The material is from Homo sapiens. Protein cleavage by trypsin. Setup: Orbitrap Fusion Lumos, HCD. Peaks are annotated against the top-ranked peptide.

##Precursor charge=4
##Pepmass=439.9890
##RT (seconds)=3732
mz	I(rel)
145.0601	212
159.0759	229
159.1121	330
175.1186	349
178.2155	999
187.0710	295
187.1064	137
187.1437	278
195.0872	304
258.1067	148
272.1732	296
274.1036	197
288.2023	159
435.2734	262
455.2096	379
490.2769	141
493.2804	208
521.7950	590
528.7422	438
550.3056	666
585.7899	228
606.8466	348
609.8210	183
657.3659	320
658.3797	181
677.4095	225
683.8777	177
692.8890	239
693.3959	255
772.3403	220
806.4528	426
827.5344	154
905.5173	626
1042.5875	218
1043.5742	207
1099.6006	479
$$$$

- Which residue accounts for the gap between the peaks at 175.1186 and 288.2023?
  A difference of 113.0837 is observed; it matches leucine or isoleucine (L/I), residue mass 113.0841.

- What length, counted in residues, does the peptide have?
  The peptide has 15 residues.

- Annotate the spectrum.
  145.0601 (SG internal), 159.0759 (GE-28 internal), 159.1121 (a2), 175.1186 (y1), 187.0710 (GE internal), 187.1064 (b2), 195.0872 (GH internal), 258.1067 (GEA internal), 274.1036 (SGE internal), 288.2023 (y2), 435.2734 (y3), 521.7950 (y7^2), 550.3056 (y8^2), 606.8466 (y9^2), 657.3659 (y10^2), 677.4095 (y4), 683.8777 (y11-18^2), 692.8890 (y11^2), 693.3959 (y11^2 iso1), 806.4528 (y5), 905.5173 (y6), 1042.5875 (y7), 1099.6006 (y8)

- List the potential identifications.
  - VSGEATIGHVEK[GG]FLR (0.99)

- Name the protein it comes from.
  Polycomb group RING finger protein 6 (PCGF6, Q9BYE7), residues 279 to 293.

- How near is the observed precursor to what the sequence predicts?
  m/z calculated: 439.9890. Resulting error: +0.1 ppm.